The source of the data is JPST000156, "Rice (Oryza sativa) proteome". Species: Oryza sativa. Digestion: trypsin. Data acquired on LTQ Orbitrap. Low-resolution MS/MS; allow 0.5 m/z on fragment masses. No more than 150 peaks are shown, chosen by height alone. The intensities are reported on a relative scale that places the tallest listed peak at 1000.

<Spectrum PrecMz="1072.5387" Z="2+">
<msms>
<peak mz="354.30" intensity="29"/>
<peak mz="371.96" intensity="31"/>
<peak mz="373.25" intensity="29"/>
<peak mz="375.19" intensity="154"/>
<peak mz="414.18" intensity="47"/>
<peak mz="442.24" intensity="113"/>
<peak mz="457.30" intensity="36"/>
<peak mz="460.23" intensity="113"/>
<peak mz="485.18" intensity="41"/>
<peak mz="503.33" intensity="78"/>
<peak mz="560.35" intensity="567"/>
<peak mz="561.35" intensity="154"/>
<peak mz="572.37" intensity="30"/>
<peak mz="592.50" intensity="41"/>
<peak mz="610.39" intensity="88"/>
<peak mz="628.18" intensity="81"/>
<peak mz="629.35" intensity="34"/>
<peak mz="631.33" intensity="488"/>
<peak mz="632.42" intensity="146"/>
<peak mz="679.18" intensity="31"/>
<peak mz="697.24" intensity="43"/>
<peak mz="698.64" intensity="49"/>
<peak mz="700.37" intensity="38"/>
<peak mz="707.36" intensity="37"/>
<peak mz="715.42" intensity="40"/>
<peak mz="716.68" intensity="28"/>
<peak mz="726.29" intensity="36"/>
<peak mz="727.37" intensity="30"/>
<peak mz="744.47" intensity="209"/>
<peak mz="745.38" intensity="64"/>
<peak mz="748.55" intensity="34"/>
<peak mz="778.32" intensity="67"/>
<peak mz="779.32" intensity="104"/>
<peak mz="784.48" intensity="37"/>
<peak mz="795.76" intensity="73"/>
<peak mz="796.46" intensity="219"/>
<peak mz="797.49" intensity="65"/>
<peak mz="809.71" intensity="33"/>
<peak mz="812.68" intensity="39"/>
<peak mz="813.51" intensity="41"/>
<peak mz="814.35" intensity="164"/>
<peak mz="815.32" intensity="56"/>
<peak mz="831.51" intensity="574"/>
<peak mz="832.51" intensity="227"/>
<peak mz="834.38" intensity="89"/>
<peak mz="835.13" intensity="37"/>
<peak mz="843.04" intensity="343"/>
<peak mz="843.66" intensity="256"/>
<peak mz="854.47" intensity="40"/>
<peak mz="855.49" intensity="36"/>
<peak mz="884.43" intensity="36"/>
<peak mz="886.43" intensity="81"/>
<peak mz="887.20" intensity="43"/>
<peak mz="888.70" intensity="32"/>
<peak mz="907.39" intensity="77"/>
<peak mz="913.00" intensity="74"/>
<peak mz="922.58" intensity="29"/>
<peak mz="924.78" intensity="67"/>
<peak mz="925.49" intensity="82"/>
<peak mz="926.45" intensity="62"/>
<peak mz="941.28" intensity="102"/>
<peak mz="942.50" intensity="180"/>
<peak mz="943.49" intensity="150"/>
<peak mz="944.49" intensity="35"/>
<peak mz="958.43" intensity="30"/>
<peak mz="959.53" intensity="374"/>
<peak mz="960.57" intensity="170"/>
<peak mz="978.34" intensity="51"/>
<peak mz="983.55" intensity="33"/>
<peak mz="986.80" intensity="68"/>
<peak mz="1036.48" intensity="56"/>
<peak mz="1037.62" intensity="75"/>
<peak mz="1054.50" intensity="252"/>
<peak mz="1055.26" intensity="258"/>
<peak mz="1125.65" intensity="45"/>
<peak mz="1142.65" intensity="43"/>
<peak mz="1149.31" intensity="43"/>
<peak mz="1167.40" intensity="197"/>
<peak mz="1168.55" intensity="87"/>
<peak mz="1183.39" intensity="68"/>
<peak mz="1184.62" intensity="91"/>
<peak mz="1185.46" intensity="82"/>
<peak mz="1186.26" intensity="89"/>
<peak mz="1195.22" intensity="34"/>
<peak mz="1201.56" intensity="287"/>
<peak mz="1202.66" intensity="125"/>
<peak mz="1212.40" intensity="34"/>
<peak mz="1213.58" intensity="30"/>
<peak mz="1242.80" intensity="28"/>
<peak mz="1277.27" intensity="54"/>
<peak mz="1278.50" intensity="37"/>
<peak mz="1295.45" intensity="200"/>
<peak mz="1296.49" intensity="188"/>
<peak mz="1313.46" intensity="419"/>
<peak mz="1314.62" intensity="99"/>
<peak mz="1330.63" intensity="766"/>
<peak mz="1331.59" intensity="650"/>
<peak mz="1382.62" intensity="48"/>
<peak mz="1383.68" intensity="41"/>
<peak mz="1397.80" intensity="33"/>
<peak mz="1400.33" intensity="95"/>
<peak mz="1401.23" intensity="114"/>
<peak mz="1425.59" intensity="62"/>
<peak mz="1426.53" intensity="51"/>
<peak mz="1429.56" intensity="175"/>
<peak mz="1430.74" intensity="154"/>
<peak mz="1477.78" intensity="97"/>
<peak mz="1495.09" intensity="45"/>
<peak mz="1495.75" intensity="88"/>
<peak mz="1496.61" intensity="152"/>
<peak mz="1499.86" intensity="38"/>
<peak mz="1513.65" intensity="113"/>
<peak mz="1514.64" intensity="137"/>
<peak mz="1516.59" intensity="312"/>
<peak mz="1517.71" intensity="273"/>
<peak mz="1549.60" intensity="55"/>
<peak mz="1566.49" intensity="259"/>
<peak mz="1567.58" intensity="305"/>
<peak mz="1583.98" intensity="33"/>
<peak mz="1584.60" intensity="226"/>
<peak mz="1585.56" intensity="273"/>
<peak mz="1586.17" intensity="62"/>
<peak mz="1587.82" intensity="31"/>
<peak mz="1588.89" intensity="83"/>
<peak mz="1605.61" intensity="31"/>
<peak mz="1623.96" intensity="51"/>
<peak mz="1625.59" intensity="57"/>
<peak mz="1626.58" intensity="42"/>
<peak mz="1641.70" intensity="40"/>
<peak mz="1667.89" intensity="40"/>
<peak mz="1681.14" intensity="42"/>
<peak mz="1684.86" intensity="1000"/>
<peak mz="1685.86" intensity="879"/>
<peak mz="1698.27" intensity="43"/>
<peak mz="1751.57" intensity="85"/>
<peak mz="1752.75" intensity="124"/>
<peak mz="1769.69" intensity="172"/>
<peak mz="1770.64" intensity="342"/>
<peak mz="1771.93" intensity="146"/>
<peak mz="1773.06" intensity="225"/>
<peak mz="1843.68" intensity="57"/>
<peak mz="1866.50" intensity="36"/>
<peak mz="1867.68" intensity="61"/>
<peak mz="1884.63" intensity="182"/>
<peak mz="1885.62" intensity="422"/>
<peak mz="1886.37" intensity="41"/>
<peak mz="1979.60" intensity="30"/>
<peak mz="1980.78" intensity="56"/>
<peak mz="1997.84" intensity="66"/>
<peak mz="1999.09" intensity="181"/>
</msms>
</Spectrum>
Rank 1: ATEASPASVEELQSLAGGADIK
Confidence: 99%
Other contenders: none close
Modified residues: none | Chemical formula: C90H150N24O36 | Theoretical neutral mass: 2143.0645 Da | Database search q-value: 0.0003 | Protein's organism: Oryza sativa | Residues the ladder does not order: A1-A4, E11-L12, G18-A19
Ion assignments: 375.19 is y_3 | 503.33 is y_5 | 560.35 is y_6 | 631.33 is y_7 | 744.47 is y_8 | 831.51 is y_9 | 959.53 is y_10 | 1201.56 is y_12 | 1330.63 is y_13 | 1429.56 is y_14 | 1516.59 is y_15 | 1587.82 is y_16 | 1684.86 is y_17 | 843.04 is y_17++ | 1771.93 is y_18 | 886.43 is y_18++ | 373.25 is b_4 | 460.23 is b_5 | 628.18 is b_7 | 814.35 is b_9 | 1313.46 is b_13 | 1513.65 is b_15 | 1584.60 is b_16 | 1641.70 is b_17 | 1769.69 is b_19 | 1884.63 is b_20 | 1997.84 is b_21 | 485.18 is y_5-H2O | 726.29 is y_8-H2O | 813.51 is y_9-H2O | 942.50 is y_10-NH3 | 1184.62 is y_12-NH3 | 1667.89 is y_17-NH3 | 442.24 is b_5-H2O | 610.39 is b_7-H2O | 697.24 is b_8-H2O | 796.46 is b_9-H2O | 925.49 is b_10-H2O | 1167.40 is b_12-H2O | 1295.45 is b_13-H2O | 1382.62 is b_14-H2O | 1495.75 is b_15-H2O | 1496.61 is b_15-NH3 | 1752.75 is b_19-NH3 | 1054.50 is b_11-H2O or y_11-H2O | 561.35 is y_6 iso1 | 629.35 is b_7 iso1 | 632.42 is y_7 iso1 | 745.38 is y_8 iso1 | 797.49 is b_9-H2O iso1 | 815.32 is b_9 iso1 | 832.51 is y_9 iso1 | 926.45 is b_10-H2O iso1 | 960.57 is y_10 iso1 | 1168.55 is b_12-H2O iso1 | 1202.66 is y_12 iso1 | 1296.49 is b_13-H2O iso1 | 1314.62 is b_13 iso1 | 1331.59 is y_13 iso1 | 1430.74 is y_14 iso1 | 1517.71 is y_15 iso1 | 1585.56 is b_16 iso1 | 1685.86 is y_17 iso1